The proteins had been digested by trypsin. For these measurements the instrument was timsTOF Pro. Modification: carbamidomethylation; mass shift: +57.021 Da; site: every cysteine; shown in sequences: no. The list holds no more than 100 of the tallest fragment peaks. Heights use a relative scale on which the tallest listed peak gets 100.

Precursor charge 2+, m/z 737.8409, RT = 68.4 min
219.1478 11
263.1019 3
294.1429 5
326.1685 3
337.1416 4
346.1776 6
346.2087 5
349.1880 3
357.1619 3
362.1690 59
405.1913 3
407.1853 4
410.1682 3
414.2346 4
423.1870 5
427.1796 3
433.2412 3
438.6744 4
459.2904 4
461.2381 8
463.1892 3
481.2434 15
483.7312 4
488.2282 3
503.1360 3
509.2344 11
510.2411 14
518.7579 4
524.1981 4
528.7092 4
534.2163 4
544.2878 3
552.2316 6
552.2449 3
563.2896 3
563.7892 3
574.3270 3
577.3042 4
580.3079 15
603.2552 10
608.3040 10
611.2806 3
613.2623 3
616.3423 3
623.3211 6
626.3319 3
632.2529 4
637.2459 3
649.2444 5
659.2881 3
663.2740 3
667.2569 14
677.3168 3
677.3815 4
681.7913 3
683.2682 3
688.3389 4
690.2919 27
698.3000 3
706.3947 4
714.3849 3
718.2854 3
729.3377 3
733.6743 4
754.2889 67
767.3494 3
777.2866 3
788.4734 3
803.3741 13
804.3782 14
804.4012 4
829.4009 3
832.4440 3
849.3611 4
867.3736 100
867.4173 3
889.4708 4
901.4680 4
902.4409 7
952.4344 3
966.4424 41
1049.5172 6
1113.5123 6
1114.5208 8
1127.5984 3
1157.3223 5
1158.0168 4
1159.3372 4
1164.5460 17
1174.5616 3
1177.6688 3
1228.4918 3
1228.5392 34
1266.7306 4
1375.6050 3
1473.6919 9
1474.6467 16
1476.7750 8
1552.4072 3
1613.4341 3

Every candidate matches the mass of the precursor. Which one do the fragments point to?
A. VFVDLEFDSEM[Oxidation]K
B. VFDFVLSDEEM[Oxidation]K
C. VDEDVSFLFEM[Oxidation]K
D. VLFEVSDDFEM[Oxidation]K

B (VFDFVLSDEEM[Oxidation]K). Ion types: b and y; matched: 7 for A, 14 for B, 3 for C and 3 for D.

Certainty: very strong
Identified fragments: 294.1429: y2, 423.1870: y3, 552.2316: y4, 667.2569: y5, 754.2889: y6, 867.3736: y7, 966.4424: y8, 483.7312: y8 2+, 1113.5123: y9, 1228.5392: y10, 1375.6050: y11, 362.1690: b3, 509.2344: b4, 608.3040: b5, 534.2163: y4-H2O, 603.2552: y5-CH4SO, 649.2444: y5-H2O, 690.2919: y6-CH4SO, 803.3741: y7-CH4SO, 849.3611: y7-H2O, 902.4409: y8-CH4SO, 1049.5172: y9-CH4SO, 219.1478: a2, 481.2434: a4, 580.3079: a5, 263.1019: internal FD, 410.1682: internal FDF, 804.3782: y7-CH4SO 13C, 1114.5208: y9 13C